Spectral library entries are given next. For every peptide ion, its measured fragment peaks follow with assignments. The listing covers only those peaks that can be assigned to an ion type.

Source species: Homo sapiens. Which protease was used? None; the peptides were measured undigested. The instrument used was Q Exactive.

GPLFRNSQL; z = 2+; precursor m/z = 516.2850
127.086	40	a2
132.102	13	y1
155.081	54	b2
216.097	4	SQ internal
240.171	9	a3
242.150	5	y2-H2O
243.133	6	y2-NH3
268.165	13	b3
386.711	5	b7 2+
505.252	3	FRNS internal
571.335	9	b5
600.312	11	y5-NH3
617.337	24	y5
685.377	13	b6
744.416	17	a7
746.397	9	y6-H2O
747.376	42	y6-NH3
754.400	9	b7-H2O
764.403	100	y6
772.410	22	b7
860.460	35	y7-NH3
872.476	8	a8
877.487	76	y7
883.444	10	b8-NH3
900.464	52	b8
957.518	10	y8-NH3
974.542	7	y8
Match probability: 0.99

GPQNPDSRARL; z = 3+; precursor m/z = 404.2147
155.081	10	b2
213.087	1	PD internal
226.119	3	PQ internal
243.108	2	QN internal
265.129	1	b3-H2O
283.139	2	b3
340.160	2	PQN internal
359.241	1	y3
380.156	1	b4-NH3
397.182	3	b4
407.729	20	y7 2+
519.776	6	y9-H2O 2+
552.240	4	PQNPD internal
585.344	1	y5-NH3
602.376	95	y5
609.261	1	b6
700.376	3	y6-NH3
717.397	3	y6
797.421	14	y7-NH3
911.468	10	y8-NH3
928.495	63	y8
1039.528	54	y9-NH3
1056.553	100	y9
1136.579	6	y10-NH3
1153.601	23	y10
Match probability: 0.99

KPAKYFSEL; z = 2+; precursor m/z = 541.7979
132.102	11	y1
136.075	3	imm. Y
189.087	3	SE-CO internal
217.081	8	SE internal
226.155	4	b2
243.133	14	y2-H2O
261.144	2	y2
279.182	2	b3-H2O
283.144	3	YF-CO internal
297.192	11	b3
311.139	2	YF internal
348.176	2	y3
425.289	3	b4
460.255	12	PAKY internal
532.789	6	precursor-H2O 2+
570.342	2	b5-H2O
588.349	3	b5
607.324	12	PAKYF internal
658.311	4	y5
694.355	6	PAKYFS internal
735.419	10	b6
786.405	12	y6
804.433	4	b7-H2O
822.448	7	b7
857.437	14	y7
933.485	11	b8-H2O
934.475	6	b8-NH3
936.482	14	y8-H2O
951.492	30	b8
954.488	100	y8
1082.579	50	precursor
Match probability: 0.99

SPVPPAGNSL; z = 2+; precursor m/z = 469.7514
132.102	100	y1
157.097	41	a2
169.134	13	PV-CO internal
185.092	69	b2
197.129	15	PV internal
201.123	11	y2-H2O
219.133	51	y2
266.150	44	b3-H2O
284.160	49	b3
323.172	11	PPAG internal
381.215	22	b4
437.214	60	PPAGN internal
524.245	63	PPAGNS internal
540.274	10	y6-H2O
541.261	25	y6-NH3
549.305	23	b6
558.287	13	y6
606.322	38	b7
637.330	52	y7-H2O
638.316	83	y7-NH3
655.342	71	y7
703.349	11	b8-NH3
720.367	71	b8
Match probability: 0.99